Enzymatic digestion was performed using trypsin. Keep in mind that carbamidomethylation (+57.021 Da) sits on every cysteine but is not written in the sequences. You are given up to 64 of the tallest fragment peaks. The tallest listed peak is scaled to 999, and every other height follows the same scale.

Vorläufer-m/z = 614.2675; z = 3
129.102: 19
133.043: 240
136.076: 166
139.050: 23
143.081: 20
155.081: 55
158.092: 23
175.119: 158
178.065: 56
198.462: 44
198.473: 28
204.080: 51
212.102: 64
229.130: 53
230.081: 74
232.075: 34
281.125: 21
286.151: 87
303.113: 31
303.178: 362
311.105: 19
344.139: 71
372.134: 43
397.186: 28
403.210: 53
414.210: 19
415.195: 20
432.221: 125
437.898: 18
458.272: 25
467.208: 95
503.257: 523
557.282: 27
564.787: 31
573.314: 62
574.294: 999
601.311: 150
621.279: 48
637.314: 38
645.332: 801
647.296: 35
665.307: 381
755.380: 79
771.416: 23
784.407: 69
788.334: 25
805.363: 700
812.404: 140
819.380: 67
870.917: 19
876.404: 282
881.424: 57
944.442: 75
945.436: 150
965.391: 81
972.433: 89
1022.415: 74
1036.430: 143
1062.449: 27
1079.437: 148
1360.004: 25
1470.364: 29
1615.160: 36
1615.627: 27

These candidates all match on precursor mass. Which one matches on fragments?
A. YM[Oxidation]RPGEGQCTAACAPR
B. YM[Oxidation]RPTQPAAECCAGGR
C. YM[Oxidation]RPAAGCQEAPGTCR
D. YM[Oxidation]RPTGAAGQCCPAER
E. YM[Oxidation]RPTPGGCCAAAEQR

Choice E (YM[Oxidation]RPTPGGCCAAAEQR). b and y ions with a match: 4 for A, 5 for B, 3 for C, 5 for D and 16 for E.

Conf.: very strong
Fragment ions:
mz,ion
175.119,y1 +R
303.178,y2 +Q
432.221,y3 +E
503.257,y4 +A
574.294,y5 +A
645.332,y6 +A
805.363,y7 +C
965.391,y8 +C
1022.415,y9 +G
1079.437,y10 +G
311.105,b2 +YM[Oxidation]
467.208,b3 +R
665.307,b5 +PT
819.380,b7 +PG
876.404,b8 +G
1036.430,b9 +C
158.092,y1-NH3
286.151,y2-NH3
414.210,y3-H2O
415.195,y3-NH3
788.334,y7-NH3
403.210,b3-CH4SO
601.311,b5-CH4SO
647.296,b5-H2O
755.380,b7-CH4SO
812.404,b8-CH4SO
972.433,b9-CH4SO
637.314,a5
143.081,int(AA)
155.081,int(PG)
204.080,int(CA-CO)
212.102,int(PGG)
232.075,int(CA)
303.113,int(CAA)
372.134,int(PGGC)
133.043,imm. C(cam)
136.076,imm. Y